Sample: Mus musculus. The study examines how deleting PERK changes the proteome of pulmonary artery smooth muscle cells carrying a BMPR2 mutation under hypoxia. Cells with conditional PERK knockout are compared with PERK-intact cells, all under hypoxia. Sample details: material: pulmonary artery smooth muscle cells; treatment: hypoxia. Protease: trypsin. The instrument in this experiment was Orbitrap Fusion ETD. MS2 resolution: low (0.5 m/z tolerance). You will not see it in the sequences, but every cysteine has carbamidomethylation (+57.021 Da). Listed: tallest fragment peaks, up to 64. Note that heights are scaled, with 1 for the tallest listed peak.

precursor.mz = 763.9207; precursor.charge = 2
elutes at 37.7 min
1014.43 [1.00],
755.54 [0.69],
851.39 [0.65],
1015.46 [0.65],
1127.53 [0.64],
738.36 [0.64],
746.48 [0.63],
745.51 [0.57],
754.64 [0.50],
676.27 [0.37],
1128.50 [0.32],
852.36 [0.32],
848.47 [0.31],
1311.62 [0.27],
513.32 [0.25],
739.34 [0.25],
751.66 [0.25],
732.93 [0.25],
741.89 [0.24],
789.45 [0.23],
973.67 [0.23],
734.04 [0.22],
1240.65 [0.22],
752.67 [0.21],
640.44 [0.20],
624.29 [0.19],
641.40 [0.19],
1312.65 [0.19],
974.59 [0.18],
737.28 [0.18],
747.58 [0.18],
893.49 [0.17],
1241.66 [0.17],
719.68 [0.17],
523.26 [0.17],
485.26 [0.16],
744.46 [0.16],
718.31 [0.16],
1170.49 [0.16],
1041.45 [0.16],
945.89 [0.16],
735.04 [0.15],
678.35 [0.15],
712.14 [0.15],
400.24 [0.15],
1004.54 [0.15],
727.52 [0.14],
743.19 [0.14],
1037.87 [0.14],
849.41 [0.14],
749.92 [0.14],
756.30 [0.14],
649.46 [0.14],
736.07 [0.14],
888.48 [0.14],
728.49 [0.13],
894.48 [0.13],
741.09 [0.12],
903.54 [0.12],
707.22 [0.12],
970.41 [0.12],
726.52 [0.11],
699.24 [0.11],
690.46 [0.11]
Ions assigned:
523.26: y4
624.29: y5 +T
738.36: y6 +N
851.39: y7 +L
1014.43: y8 +Y
1127.53: y9 +L
1240.65: y10 +I
1311.62: y11 +A
400.24: b4
513.32: b5 +L
676.27: b6 +Y
789.45: b7 +L
903.54: b8 +N
1004.54: b9 +T
485.26: a5
754.64: p-H2O(2+)
739.34: y6 isotope
852.36: y7 isotope
1015.46: y8 isotope
1128.50: y9 isotope
1241.66: y10 isotope
1312.65: y11 isotope
Best match: SKAILYLNTGYQR 99%
Modified residues: none
Calculated mass: 1525.8253 Da
Matched intensity: 48%
Bond coverage: 8 of 12
Measured neutral mass: 1525.827 Da